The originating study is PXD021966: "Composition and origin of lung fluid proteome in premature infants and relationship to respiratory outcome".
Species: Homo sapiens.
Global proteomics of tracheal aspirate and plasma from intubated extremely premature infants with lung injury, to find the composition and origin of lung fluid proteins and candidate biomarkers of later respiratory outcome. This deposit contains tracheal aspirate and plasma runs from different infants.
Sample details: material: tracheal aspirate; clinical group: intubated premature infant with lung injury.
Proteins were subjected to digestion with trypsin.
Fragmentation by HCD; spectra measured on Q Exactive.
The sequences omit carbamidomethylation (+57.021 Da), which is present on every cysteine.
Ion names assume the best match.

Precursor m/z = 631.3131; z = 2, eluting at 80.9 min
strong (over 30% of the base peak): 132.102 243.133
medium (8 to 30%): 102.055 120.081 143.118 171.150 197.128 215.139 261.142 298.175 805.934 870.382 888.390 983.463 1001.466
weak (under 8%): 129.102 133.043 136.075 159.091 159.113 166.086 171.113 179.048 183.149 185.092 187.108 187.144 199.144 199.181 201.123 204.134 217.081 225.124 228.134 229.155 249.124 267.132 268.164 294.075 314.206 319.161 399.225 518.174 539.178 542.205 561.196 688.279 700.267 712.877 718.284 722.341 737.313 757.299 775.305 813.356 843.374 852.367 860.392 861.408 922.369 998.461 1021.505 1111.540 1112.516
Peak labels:
y1 +I	132.102
y2 +E	261.142
b2 +GL	171.113
b3 +G	228.134
b7	688.279
b8 +S	775.305
b9 +L	888.390
b10 +I	1001.466
y2-18	243.133
b8-18	757.299
b9-18	870.382
b10-18	983.463
b11-18	1112.516
a2	143.118
a9	860.392
internal-SL	201.123
internal-TD	217.081
internal-SLI	314.206
Imm-E	102.055
Rank 1: GLGTDEDSLIEI
Estimated confidence: very strong, 99%
Alternative assignments: none found
Formula: C53H88N12O23 | Mass error: +2.5 ppm | Intensity explained: 54% | Bonds covered: 7 of 11 | Precursor neutral mass: 1260.612 Da | Specificity: one end was not made by the enzyme | Stretches of unproven order: G1-L2, T4-D7